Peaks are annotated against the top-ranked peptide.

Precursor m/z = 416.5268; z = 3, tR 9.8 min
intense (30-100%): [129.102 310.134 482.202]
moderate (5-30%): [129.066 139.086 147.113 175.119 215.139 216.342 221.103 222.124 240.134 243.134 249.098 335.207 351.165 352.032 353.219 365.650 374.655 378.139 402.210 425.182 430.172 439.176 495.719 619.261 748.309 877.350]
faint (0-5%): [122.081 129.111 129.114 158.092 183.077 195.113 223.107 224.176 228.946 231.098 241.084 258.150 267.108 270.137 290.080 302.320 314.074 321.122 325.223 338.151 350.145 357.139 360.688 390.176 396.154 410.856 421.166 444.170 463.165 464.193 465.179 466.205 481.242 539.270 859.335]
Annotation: 129.114: imm R, 158.092: y1-NH3, 175.119: y1, 215.139: int(IE-CO), 240.134: b2-H2O, 243.134: int(IE), 249.098: int(EH-H2O), 267.108: int(EH), 310.134: y5++, 321.122: y2-NH3, 338.151: y2, 353.219: b3-H2O, 365.650: y6-H2O++, 374.655: y6++, 378.139: int(EEH-H2O), 396.154: int(EEH), 410.856: precursor-NH3+++, 425.182: y3, 430.172: y7-H2O++, 439.176: y7++, 464.193: y4-H2O, 465.179: y4-NH3, 482.202: y4, 495.719: y8++, 619.261: y5, 748.309: y6, 859.335: y7-H2O, 877.350: y7
First choice: EKIEEHGSM[+31.9898]R
Confidence: high, 90%
Other contenders: none found
Calculated monoisotopic mass: 1246.5612 Da | Error: -2.1 ppm | Share of listed intensity explained: 57% | Backbone bonds with an ion: 8 of 9 | Residues whose order the peaks leave open: E1-K2

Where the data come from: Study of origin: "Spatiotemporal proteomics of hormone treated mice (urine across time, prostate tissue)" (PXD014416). The sample comes from Mus musculus. Experimental condition: material: urine; treatment: untreated (before hormone pellet); time: 0 weeks. The protein sample was treated with trypsin for digestion. Run on Q Exactive, fragmented with HCD.